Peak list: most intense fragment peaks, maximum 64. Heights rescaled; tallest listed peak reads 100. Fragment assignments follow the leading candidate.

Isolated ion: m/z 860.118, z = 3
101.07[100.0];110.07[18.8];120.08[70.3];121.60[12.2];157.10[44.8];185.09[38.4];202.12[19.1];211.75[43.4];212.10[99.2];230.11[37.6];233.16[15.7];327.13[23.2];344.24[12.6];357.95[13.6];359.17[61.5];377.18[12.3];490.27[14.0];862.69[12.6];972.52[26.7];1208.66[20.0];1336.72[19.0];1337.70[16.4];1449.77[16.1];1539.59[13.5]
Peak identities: y9 972.52, y11 1208.66, y12 1336.72, y13 1449.77, b2 230.11, b3 377.18, b4 490.27, b2-H2O 212.10, b3-H2O 359.17, a1 101.07, a2 202.12, int. VG 157.10, int. PDN 327.13, immonium H 110.07, immonium F 120.08
Potential peptides:
1. (+57.02)-ATFIVDPDNVIQHVSVNNLNVGR (possible)
Measured neutral mass: 2577.332 Da

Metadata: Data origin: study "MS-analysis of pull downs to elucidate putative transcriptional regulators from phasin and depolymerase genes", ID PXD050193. organism=Cupriavidus necator H16. Sample conditions: strain: Re2058/pCB113 (derived from H16); material: promoter pull-down eluate from crude protein extract; medium: mineral salts medium with canola oil and urea; treatment: promoter DNA pull-down. The digest was prepared with trypsin. The instrument was Q Exactive HF. Multiply charged fragments may be listed at their singly charged m/z, since the data were charge-deconvoluted.